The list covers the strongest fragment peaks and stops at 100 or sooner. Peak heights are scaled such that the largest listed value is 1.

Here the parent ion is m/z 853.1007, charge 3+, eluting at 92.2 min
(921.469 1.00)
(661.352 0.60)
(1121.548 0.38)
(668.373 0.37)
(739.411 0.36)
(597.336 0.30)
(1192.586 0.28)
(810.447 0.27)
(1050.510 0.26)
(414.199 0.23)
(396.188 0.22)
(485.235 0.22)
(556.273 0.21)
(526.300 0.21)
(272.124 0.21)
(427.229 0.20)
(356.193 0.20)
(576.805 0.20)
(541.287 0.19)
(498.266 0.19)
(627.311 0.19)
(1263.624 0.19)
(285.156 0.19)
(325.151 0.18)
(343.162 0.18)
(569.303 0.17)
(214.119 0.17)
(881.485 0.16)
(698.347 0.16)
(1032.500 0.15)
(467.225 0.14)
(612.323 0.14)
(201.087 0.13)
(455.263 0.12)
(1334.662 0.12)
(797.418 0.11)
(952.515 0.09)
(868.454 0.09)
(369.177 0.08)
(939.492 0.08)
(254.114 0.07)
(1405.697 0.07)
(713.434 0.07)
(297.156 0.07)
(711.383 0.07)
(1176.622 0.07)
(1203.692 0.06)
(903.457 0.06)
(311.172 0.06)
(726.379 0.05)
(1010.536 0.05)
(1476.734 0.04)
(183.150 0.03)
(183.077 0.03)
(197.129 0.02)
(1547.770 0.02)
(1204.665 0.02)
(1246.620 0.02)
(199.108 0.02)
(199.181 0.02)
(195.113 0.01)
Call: EAAAAAAAAVAAAAAAAAAAEPYPASGTTK (0.99)
Monoisotopic mass: 2556.2820 Da
Mass error: -0.7 ppm
Intensity explained: 62%
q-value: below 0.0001
Protein match: RNA demethylase ALKBH5 (Alkbh5, Q3TSG4)
Position in protein: 29-58
Precursor neutral mass: 2556.280 Da
Peak identities:
m/z 661.352: y7+
m/z 921.469: y9+
m/z 1050.510: y10+
m/z 1121.548: y11+
m/z 1192.586: y12+
m/z 1263.624: y13+
m/z 1334.662: y14+
m/z 1405.697: y15+
m/z 1476.734: y16+
m/z 1547.770: y17+
m/z 201.087: b2+
m/z 272.124: b3+
m/z 343.162: b4+
m/z 414.199: b5+
m/z 485.235: b6+
m/z 556.273: b7+
m/z 627.311: b8+
m/z 698.347: b9+
m/z 797.418: b10+
m/z 868.454: b11+
m/z 939.492: b12+
m/z 1010.536: b13+
m/z 903.457: y9-H2O+
m/z 1032.500: y10-H2O+
m/z 183.077: b2-H2O+
m/z 254.114: b3-H2O+
m/z 325.151: b4-H2O+
m/z 396.188: b5-H2O+
m/z 467.225: b6-H2O+
m/z 214.119: int(AAA)
m/z 285.156: int(AAAA)
m/z 369.177: int(AAEP)

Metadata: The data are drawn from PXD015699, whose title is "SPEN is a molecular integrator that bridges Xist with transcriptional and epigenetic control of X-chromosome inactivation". Sample: Mus musculus. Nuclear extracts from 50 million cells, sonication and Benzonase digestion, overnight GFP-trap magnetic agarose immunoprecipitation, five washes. Conditions of this sample: material: nuclear extract; extract: GFP-trap immunoprecipitate. Digestion of the proteins employed trypsin. Acquisition details: instrument Q Exactive HF-X, fragmentation HCD.